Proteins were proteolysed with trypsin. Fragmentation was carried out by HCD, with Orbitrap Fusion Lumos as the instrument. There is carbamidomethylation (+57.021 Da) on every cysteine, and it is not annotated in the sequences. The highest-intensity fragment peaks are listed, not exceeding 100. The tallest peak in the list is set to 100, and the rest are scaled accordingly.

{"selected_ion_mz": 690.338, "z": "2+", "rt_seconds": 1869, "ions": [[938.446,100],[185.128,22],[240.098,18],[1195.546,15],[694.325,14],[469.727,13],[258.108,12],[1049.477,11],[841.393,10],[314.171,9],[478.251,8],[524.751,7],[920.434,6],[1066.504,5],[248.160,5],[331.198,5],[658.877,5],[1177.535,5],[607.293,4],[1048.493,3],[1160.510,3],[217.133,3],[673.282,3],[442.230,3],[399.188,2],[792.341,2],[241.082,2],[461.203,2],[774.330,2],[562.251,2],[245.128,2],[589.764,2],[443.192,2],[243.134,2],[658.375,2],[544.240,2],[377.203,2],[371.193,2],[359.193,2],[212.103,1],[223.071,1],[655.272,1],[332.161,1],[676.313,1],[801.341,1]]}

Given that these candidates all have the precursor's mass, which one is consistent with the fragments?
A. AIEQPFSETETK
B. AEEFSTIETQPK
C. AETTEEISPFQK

The answer is A. Matches among the b and y ions: 13 for A, 0 for B and 0 for C.

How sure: 99%
Peak identities: y8 (938.446), b2 (185.128), internal EQ-H2O (240.098), y10 (1195.546), y6 (694.325), y8++ (469.727), internal EQ (258.108), y9-NH3 (1049.477), y7 (841.393), b3 (314.171), y4 (478.251), y9-H2O++ (524.751), y8-H2O (920.434), y9 (1066.504), y2 (248.160), y10-H2O (1177.535), y5 (607.293), y9-H2O (1048.493), internal PF-CO (217.133), b4 (442.230), internal PFSE (461.203), internal PFSET (562.251), internal PF (245.128), y10-NH3++ (589.764), internal IE (243.134), y3 (377.203), internal IEQ (371.193), y3-H2O (359.193), internal PFS (332.161), y6-H2O (676.313)